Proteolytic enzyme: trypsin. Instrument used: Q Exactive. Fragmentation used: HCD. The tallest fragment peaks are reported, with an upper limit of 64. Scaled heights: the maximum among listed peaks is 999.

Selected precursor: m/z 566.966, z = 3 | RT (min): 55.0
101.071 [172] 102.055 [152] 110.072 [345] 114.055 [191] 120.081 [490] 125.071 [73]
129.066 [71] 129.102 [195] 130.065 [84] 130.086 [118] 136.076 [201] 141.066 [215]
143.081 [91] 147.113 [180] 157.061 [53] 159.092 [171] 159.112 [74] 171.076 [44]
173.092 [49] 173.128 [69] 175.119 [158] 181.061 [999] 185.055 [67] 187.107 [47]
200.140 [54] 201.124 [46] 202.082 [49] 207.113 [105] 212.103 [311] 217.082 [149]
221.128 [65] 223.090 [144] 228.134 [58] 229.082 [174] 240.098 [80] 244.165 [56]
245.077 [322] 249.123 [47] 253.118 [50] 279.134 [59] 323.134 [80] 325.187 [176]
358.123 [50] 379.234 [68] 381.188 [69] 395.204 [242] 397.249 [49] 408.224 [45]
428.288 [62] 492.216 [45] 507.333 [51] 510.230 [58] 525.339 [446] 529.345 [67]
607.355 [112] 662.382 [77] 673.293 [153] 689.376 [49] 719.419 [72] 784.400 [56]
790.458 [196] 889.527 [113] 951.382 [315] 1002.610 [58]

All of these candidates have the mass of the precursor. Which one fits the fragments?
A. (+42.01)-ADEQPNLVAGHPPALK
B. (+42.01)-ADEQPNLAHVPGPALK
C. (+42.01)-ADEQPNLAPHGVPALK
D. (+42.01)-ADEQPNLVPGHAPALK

Option: A; peptide: (+42.01)-ADEQPNLVAGHPPALK.

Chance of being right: 99%
Interpreted peaks:
101.071 imm Q
102.055 imm E
110.072 imm H
114.055 b1
129.102 y1-H2O
130.086 y1-NH3
147.113 y1
228.134 internal VAG
229.082 b2
325.187 internal PNL
358.123 b3
379.234 internal PPAL
428.288 y4
525.339 y5
607.355 y12++
719.419 y7
790.458 y8
889.527 y9
1002.610 y10